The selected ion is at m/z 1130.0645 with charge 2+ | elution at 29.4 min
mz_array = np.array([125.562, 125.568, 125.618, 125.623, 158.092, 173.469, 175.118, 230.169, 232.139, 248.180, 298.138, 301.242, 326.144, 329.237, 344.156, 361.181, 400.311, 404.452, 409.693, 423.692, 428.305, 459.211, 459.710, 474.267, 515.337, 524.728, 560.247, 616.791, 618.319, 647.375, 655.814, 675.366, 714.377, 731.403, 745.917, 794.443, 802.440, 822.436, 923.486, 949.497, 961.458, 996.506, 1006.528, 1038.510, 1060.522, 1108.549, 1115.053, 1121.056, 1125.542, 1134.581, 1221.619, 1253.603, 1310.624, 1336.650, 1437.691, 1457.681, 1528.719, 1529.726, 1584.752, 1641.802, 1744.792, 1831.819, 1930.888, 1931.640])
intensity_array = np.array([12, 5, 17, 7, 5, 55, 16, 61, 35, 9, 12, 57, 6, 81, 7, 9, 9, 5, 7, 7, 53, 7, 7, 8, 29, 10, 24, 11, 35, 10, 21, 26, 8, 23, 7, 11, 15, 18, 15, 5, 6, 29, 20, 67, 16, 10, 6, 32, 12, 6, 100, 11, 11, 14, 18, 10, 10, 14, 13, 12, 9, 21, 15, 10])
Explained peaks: 175.118: y1 +R | 232.139: y2 +G | 361.181: y3 +E | 474.267: y4 +I | 618.319: y6 +GS | 731.403: y7 +I | 802.440: y8 +A | 1006.528: y10 +GF | 1134.581: y11 +Q | 1221.619: y12 +S | 1336.650: y13 +D | 1437.691: y14 +T | 1584.752: y15 +F | 1744.792: y16 +C(cam) | 1831.819: y17 +S | 1930.888: y18 +V | 329.237: b1 +(tmt)-V | 428.305: b2 +V | 515.337: b3 +S | 675.366: b4 +C(cam) | 822.436: b5 +F | 923.486: b6 +T | 1038.510: b7 +D | 1125.542: b8 +S | 1253.603: b9 +Q | 1310.624: b10 +G | 1457.681: b11 +F | 1528.719: b12 +A | 1641.802: b13 +I | 158.092: y1-17 | 344.156: y3-17 | 714.377: y7-17 | 301.242: a1 | 400.311: a2 | 647.375: a4 | 794.443: a5 | 1121.056: parent-18^2+ | 230.169: intact tag | 1529.726: b12 M+1
Sequence: (tmt)-VVSC(cam)FTDSQGFAIGSIEGR
Assignment confidence: 99%
Modified residues: a TMT 6/10/11-plex tag on the N-terminus and carbamidomethylation on C4; Theoretical neutral mass: 2258.1204 Da; Mass error: -2.6 ppm; Share of listed intensity explained: 75%; Cleavages seen: 17 of 18; Protein match: mRNA export factor GLE2 (GLE2, G0SEA3); Position in protein: 209-227; Organism: Chaetomium thermophilum; Residues the ladder does not order: G14-S15

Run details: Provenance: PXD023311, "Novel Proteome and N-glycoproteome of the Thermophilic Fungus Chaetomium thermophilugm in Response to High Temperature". The sample was prepared from Thermochaetoides thermophila. Sample details: strain: CGMCC 3.17990; material: mycelium; medium: CCM medium; time: 3 days growth; temperature: 30, 50 and 55 °C mixed in one TMT set; fraction: 8. Protease: trypsin. Peptides were fragmented with HCD and the spectra were recorded on Q Exactive Plus.